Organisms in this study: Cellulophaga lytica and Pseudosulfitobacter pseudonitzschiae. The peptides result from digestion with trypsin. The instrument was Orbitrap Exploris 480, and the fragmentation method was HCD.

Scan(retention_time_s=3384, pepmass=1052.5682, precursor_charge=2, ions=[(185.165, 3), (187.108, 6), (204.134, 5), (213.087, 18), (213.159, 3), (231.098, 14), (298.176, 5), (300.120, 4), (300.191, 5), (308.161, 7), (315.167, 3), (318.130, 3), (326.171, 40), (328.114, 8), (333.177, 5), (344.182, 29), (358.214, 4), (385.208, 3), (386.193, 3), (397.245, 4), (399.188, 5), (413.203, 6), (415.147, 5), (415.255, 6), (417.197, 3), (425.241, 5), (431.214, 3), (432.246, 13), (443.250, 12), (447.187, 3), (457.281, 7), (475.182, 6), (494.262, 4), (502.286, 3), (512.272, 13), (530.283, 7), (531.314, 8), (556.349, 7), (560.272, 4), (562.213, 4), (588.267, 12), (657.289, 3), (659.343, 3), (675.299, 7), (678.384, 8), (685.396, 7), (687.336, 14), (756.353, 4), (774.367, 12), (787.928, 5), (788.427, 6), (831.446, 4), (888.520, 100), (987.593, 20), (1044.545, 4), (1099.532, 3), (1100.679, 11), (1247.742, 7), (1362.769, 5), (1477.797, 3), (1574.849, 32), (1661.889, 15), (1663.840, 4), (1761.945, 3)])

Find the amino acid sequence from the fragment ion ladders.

Precursor record: m/z 1052.5682 | charge 2+ | neutral mass 2103.122 Da.

y series, C-terminal end first, starting from the mass of water plus a proton (19.018):
y2 204.134: +185.116 = a gap that fits G + K (order open)
y3 333.177: +129.043 = E
y4 432.246: +99.069 = V
y5 531.314: +99.068 = V
y6 678.384: +147.070 = F
y8 888.520: +210.136 = a gap that fits L/I + P (order open)
y9 987.593: +99.073 = V
y10 1100.679: +113.086 = L/I
y11 1247.742: +147.063 = F
y12 1362.769: +115.027 = D
y13 1477.797: +115.028 = D
y14 1574.849: +97.052 = P
y15 1661.889: +87.040 = S
The last y ion falls 442.24 short of MH+, which corresponds to a stretch that the mass alone does not identify

b series (read from the N-terminus; start 1.007, a proton):
b2 231.098: +230.091 = a gap that fits E + T, or M + V (order open)
b3 344.182: +113.084 = L/I
b4 443.250: +99.068 = V
b5 530.283: +87.033 = S

What the steps support is [230.091]LVSPDDFLV[210.136]FVVE[185.116]; they leave the rest open. L = Leu or Ile.

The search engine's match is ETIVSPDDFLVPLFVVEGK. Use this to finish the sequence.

230.091 = ET (calculated 230.090)
210.136 = PL (calculated 210.137)
185.116 = GK (calculated 185.116)
Total: 2103.114 Da calculated, 2103.122 Da from the precursor.

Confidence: firm
Peak labels:
888.520	y8
326.171	b3-H2O
1574.849	y14
344.182	b3
987.593	y9
213.087	b2-H2O
1661.889	y15
231.098	b2
687.336	int(PDDFLV)
512.272	b5-H2O
432.246	y4
443.250	b4
588.267	int(PDDFL)
1100.679	y10
328.114	int(PDD)
531.314	y5
678.384	y6
685.396	int(PLFVVE)
556.349	int(PLFVV)
457.281	int(FLVP)
530.283	b5
1247.742	y11
415.255	a4
475.182	int(PDDF)
187.108	y2-NH3
788.427	y14 2+ M+1
333.177	y3
415.147	int(SPDD)
425.241	b4-H2O
787.928	y14 2+
204.134	y2
1362.769	y12
399.188	int(VSPD)
300.191	int(IVS)
300.120	int(SPD)
397.245	int(IVSP)
358.214	int(PLF)
831.446	y15 2+
385.208	int(VVEG)
1477.797	y13
315.167	y3-H2O
185.165	int(IV-CO)
213.159	int(IV)
1099.532	b10-H2O
502.286	a5